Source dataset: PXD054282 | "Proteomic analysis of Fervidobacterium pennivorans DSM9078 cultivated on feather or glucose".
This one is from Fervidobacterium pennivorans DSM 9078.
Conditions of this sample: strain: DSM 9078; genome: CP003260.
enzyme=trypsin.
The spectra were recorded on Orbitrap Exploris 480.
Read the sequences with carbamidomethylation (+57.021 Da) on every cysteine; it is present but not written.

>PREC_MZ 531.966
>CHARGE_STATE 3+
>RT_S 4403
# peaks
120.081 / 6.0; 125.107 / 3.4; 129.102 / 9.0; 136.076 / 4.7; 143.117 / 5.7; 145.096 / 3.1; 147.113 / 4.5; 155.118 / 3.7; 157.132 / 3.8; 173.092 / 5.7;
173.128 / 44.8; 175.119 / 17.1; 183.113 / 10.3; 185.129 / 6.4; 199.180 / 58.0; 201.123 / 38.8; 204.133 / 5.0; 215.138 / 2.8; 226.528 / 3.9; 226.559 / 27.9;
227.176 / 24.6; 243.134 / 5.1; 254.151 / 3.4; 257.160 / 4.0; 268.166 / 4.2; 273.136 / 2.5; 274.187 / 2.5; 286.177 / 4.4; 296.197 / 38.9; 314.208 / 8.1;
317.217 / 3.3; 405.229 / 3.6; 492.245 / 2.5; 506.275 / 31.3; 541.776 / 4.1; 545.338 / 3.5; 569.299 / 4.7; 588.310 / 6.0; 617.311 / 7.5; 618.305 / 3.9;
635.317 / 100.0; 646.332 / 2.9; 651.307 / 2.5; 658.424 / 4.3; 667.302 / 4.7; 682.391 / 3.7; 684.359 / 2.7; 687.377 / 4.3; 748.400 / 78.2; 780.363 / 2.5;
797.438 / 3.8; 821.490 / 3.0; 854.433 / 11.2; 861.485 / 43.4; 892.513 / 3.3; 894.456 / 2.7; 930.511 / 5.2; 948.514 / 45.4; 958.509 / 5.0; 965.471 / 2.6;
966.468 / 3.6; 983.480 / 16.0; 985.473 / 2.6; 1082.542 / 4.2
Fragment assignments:
129.102: y1-H2O
147.113: y1
199.180: a2
204.133: y2
227.176: b2
317.217: y3
492.245: y9²⁺
541.776: y10²⁺
569.299: y5
682.391: y6
684.359: y13²⁺
797.438: p²⁺
854.433: y8
965.471: y9-H2O
983.480: y9
1082.542: y10
Leading candidate: ILLATVEGDIHDIGK 99%
Modifications: none
Calculated mass: 1592.8774 Da
Explained intensity: 20%
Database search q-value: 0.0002
Organism: Fervidobacterium pennivorans
Observed mass: 1592.876 Da
Probable second peptide in the scan: LSLIETMVR (2+, m/z 531.30): y1 175.119, b2 201.123, y2 274.187, b3 314.208, y3 405.229, y4 506.275, y5 635.317, y6 748.400, y7 861.485, y8 948.514